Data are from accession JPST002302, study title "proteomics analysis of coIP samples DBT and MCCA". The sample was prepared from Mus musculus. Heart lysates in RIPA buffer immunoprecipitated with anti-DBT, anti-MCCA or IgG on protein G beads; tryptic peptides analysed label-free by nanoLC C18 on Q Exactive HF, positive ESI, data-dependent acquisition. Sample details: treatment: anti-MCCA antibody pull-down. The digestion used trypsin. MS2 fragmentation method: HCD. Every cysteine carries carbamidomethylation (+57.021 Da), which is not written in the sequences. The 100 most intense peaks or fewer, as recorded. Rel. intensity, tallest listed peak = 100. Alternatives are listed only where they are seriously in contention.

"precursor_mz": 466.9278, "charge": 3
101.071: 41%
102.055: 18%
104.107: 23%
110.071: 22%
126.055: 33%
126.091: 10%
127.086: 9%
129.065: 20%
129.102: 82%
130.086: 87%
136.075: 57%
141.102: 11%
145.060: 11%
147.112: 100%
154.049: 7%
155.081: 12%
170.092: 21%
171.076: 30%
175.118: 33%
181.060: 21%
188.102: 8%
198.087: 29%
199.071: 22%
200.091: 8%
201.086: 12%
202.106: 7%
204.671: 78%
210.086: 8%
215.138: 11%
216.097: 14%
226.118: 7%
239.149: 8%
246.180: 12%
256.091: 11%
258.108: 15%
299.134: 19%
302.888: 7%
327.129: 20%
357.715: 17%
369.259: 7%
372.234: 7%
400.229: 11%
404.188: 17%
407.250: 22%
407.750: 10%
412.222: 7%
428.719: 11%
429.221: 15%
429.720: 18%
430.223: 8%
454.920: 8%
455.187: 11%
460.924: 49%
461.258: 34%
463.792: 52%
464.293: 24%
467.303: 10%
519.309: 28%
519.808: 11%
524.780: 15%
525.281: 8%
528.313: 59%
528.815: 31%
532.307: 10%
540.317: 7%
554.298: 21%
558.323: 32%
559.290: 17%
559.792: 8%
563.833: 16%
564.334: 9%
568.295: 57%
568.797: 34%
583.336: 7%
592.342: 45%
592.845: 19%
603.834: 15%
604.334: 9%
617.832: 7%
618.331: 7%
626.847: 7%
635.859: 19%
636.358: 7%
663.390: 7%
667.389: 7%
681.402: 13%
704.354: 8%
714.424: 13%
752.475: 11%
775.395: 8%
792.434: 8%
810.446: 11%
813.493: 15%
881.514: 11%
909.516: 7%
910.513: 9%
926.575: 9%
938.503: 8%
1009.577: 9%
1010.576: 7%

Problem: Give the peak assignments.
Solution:
mz,ion
147.112,y1 +K
246.180,y2 +V
558.323,y6
714.424,y7 +R
357.715,y7++
813.493,y8 +V
407.250,y8++
926.575,y9 +L
463.792,y9++
528.313,y10++ +E
563.833,y11++ +A
592.342,y12++ +G
635.859,y13++ +S
216.097,b2 +QS
938.503,b9
129.102,y1-H2O
130.086,y1-NH3
540.317,y6-H2O
519.309,y10-H2O++
583.336,y12-H2O++
198.087,b2-H2O
199.071,b2-NH3
256.091,b3-NH3
327.129,b4-NH3
455.187,b5-H2O
412.222,b8-H2O++
524.780,b11-H2O++
568.295,b12-H2O++
617.832,b13-H2O++
101.071,a1
188.102,a2
910.513,a9
460.924,precursor-H2O+++
127.086,int. PG-CO
129.065,int. GA
145.060,int. SG
155.081,int. PG
201.086,int. AE
226.118,int. PGA
258.108,int. GAE
369.259,int. LVR
102.055,E immonium
407.750,y8++ iso1
461.258,precursor-H2O+++ iso1
464.293,y9++ iso1
519.808,y10-H2O++ iso1
525.281,b11-H2O++ iso1
528.815,y10++ iso1
564.334,y11++ iso1
568.797,b12-H2O++ iso1
592.845,y12++ iso1
618.331,b13-H2O++ iso1
636.358,y13++ iso1

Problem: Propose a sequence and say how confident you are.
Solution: QSGAELVRPGASVK
Est. probability: 99%

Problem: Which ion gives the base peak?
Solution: Peak at m/z 147.112, assigned y1: the last residue (K), charge 1+.

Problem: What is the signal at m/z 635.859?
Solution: m/z 635.859 is labelled y13++, which refers to the last 13 residues (SGAELVRPGASVK), charge 2+.

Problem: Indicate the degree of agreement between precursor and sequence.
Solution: The computed m/z is 466.9282; the error is therefore -0.8 ppm.

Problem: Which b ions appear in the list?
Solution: b2 and b9.